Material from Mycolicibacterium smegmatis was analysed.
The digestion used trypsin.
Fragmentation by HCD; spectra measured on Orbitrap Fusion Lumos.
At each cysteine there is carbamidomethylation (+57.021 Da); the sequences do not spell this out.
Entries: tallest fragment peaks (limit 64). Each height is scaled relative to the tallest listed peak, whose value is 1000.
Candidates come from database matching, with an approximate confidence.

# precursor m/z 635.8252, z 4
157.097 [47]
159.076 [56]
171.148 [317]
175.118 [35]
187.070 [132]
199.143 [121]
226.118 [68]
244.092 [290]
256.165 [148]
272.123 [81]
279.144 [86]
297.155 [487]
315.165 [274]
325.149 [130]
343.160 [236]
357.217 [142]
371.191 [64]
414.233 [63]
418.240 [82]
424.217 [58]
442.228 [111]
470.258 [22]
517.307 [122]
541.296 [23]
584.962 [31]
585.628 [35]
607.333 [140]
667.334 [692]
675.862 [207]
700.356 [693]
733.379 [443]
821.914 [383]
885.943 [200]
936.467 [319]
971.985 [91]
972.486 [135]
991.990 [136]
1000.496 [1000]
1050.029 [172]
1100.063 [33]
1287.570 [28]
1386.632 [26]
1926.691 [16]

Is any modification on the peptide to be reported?
No.

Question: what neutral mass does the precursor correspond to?
Applying (m/z − 1.00728) × 4 yields 2539.272 Da.

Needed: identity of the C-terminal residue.
Arginine, R.

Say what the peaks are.
175.118 [y1+ +R], 418.240 [y4+ +SGV], 517.307 [y5+ +V], 357.217 [y7++ +PV], 607.333 [y12++], 675.862 [y13++ +H], 821.914 [y15++ +YE], 885.943 [y16++ +Q], 936.467 [y17++ +T], 971.985 [y18++ +A], 1000.496 [y19++ +G], 667.334 [y19+++], 1050.029 [y20++ +V], 700.356 [y20+++], 733.379 [y21+++ +V], 187.070 [b2+ +AD], 244.092 [b3+ +G], 343.160 [b4+ +V], 442.228 [b5+ +V], 541.296 [b6+ +V], 991.990 [y19-NH3++], 325.149 [b4-H2O+], 424.217 [b5-H2O+], 159.076 [a2+], 315.165 [a4+], 414.233 [a5+], 157.097 [int. GV], 171.148 [int. VV-CO], 199.143 [int. VV], 256.165 [int. GVV], 272.123 [int. DGV], 371.191 [int. DGVV], 972.486 [y18++ M+1]

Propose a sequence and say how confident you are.
ADGVVVGATQYEHGRDTAPVVSGVR
Chance of being right: 99%

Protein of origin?
glycine oxidase (thiO, I7F6N2), residues 243 to 267.

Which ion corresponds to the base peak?
Peak m/z 1000.496 -> y19++: the last 19 residues (GATQYEHGRDTAPVVSGVR), charge 2+.

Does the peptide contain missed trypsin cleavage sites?
1, located after R15.

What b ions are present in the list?
b2, b3, b4, b5 and b6.